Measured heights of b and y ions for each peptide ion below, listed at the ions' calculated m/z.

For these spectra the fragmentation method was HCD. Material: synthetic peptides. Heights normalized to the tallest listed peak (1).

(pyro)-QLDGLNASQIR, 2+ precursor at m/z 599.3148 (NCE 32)
(175.12,0.26) <y1>,
(225.12,0.28) <b2>,
(288.20,0.11) <y2>,
(340.15,0.19) <b3>,
(397.17,0.49) <b4>,
(416.26,0.09) <y3>,
(503.29,0.38) <y4>,
(510.26,0.06) <b5>,
(574.33,0.42) <y5>,
(624.30,0.02) <b6>,
(688.37,1.00) <y6>,
(695.34,0.10) <b7>,
(801.46,0.05) <y7>,
(858.48,0.06) <y8>,
(973.51,0.05) <y9>

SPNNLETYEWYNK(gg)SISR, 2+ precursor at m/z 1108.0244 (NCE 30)
(175.12,0.13) <y1>,
(185.09,0.23) <b2>,
(262.15,0.26) <y2>,
(413.18,0.60) <b4>,
(462.27,0.41) <y4>,
(526.26,0.83) <b5>,
(655.30,0.28) <b6>,
(704.40,0.18) <y5>,
(818.45,0.50) <y6>,
(981.51,0.90) <y7>,
(1167.59,1.00) <y8>,
(1296.63,0.88) <y9>,
(1459.70,0.60) <y10>,
(1560.74,0.89) <y11>,
(1689.79,0.74) <y12>

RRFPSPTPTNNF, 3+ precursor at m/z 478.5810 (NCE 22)
(166.09,0.24) <y1>,
(280.13,0.06) <y2>,
(421.74,0.78) <b7²⁺>,
(520.79,0.52) <b9²⁺>,
(577.81,0.78) <b10²⁺>,
(592.27,0.01) <y5>,
(634.83,1.00) <b11²⁺>

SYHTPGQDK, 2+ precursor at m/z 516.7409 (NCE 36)
(147.11,0.32) <y1>,
(262.14,0.25) <y2>,
(388.16,0.39) <b3>,
(390.20,0.05) <y3>,
(391.69,0.18) <y7²⁺>,
(447.22,0.20) <y4>,
(489.21,0.17) <b4>,
(544.27,1.00) <y5>,
(645.32,0.44) <y6>,
(782.38,0.08) <y7>

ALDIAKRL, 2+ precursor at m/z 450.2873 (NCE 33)
(185.13,0.22) <b2>,
(244.17,0.03) <y4²⁺>,
(288.20,0.05) <y2>,
(300.16,0.27) <b3>,
(300.71,0.09) <y5²⁺>,
(358.23,0.22) <y6²⁺>,
(414.77,0.15) <y7²⁺>,
(416.30,0.12) <y3>,
(487.34,0.57) <y4>,
(600.42,0.38) <y5>,
(715.45,1.00) <y6>,
(828.53,0.04) <y7>

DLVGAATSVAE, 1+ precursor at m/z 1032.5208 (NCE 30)
(219.10,0.16) <y2>,
(229.12,0.39) <b2>,
(328.19,0.37) <b3>,
(385.21,0.46) <b4>,
(456.25,1.00) <b5>,
(527.28,0.96) <b6>,
(628.33,0.38) <b7>,
(715.36,0.24) <b8>

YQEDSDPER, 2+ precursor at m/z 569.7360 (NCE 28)
(175.12,0.10) <y1>,
(292.13,0.48) <b2>,
(401.21,0.58) <y3>,
(421.17,0.06) <b3>,
(516.24,0.04) <y4>,
(603.27,0.17) <y5>,
(718.30,0.29) <y6>,
(738.26,0.03) <b6>,
(847.34,1.00) <y7>,
(975.40,0.05) <y8>

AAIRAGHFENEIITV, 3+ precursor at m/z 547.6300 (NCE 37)
(110.07,0.02) <imm(H)>,
(118.09,0.18) <y1>,
(143.08,0.01) <b2>,
(219.13,0.42) <y2>,
(339.20,0.13) <b7²⁺>,
(412.27,0.04) <b4>,
(412.73,0.11) <b8²⁺>,
(477.25,0.26) <b9²⁺>,
(483.30,0.02) <b5>,
(534.27,0.53) <b10²⁺>,
(540.33,0.05) <b6>,
(598.79,1.00) <b11²⁺>,
(655.34,0.08) <b12²⁺>,
(677.38,0.23) <b7>,
(824.45,0.06) <b8>,
(953.50,0.06) <b9>,
(1067.54,0.01) <b10>,
(1196.58,0.04) <b11>

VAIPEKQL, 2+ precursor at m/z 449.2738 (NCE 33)
(132.10,0.02) <y1>,
(171.11,0.53) <b2>,
(260.16,0.07) <y2>,
(284.20,0.05) <b3>,
(307.68,0.29) <y5²⁺>,
(364.22,0.04) <y6²⁺>,
(388.26,0.28) <y3>,
(517.30,0.06) <y4>,
(614.35,1.00) <y5>,
(727.43,0.11) <y6>,
(766.45,0.01) <b7>,
(798.47,0.02) <y7>

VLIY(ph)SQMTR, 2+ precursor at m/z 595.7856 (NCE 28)
(175.12,0.04) <y1>,
(213.16,0.43) <b2>,
(276.17,0.06) <y2>,
(326.24,0.05) <b3>,
(407.21,0.06) <y3>,
(489.71,0.69) <y7²⁺>,
(535.27,0.06) <y4>,
(546.25,0.34) <y8²⁺>,
(569.27,0.03) <b4>,
(622.30,0.32) <y5>,
(865.33,0.86) <y6>,
(978.41,1.00) <y7>,
(1091.50,0.09) <y8>

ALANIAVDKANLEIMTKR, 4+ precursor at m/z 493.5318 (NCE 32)
(175.12,0.20) <y1>,
(185.13,0.79) <b2>,
(202.63,0.01) <y3²⁺>,
(256.17,0.07) <b3>,
(268.15,0.08) <y4²⁺>,
(303.21,0.05) <y2>,
(324.70,0.17) <y5²⁺>,
(370.21,0.17) <b4>,
(389.22,0.03) <y6²⁺>,
(401.90,0.01) <y10³⁺>,
(404.26,0.22) <y3>,
(440.24,0.03) <y11³⁺>,
(445.76,0.03) <y7²⁺>,
(473.27,0.07) <y12³⁺>,
(483.29,0.04) <b5>,
(496.94,0.16) <y13³⁺>,
(502.78,0.03) <y8²⁺>,
(534.64,0.15) <y14³⁺>,
(535.30,0.44) <y4>,
(538.30,0.09) <y9²⁺>,
(541.30,0.01) <b11²⁺>,
(572.65,0.07) <y15³⁺>,
(596.33,0.16) <y16³⁺>,
(602.35,0.20) <y10²⁺>,
(634.03,0.01) <y17³⁺>,
(648.39,0.29) <y5>,
(659.86,0.33) <y11²⁺>,
(709.40,0.45) <y12²⁺>,
(744.91,1.00) <y13²⁺>,
(777.43,0.17) <y6>,
(784.43,0.01) <b15²⁺>,
(801.46,0.23) <y14²⁺>,
(858.48,0.05) <y15²⁺>,
(890.51,0.05) <y7>,
(894.00,0.02) <y16²⁺>,
(1004.56,0.10) <y8>,
(1075.59,0.10) <y9>,
(1318.71,0.02) <y11>

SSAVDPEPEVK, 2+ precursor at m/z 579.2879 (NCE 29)
(147.11,0.08) <y1>,
(175.07,0.10) <b2>,
(246.11,0.42) <b3>,
(246.18,0.04) <y2>,
(345.18,0.15) <b4>,
(349.69,0.04) <y6²⁺>,
(407.20,0.02) <y7²⁺>,
(460.20,0.12) <b5>,
(472.28,0.37) <y4>,
(686.30,0.03) <b7>,
(698.37,1.00) <y6>,
(813.40,0.72) <y7>,
(912.47,0.27) <y8>,
(983.50,0.17) <y9>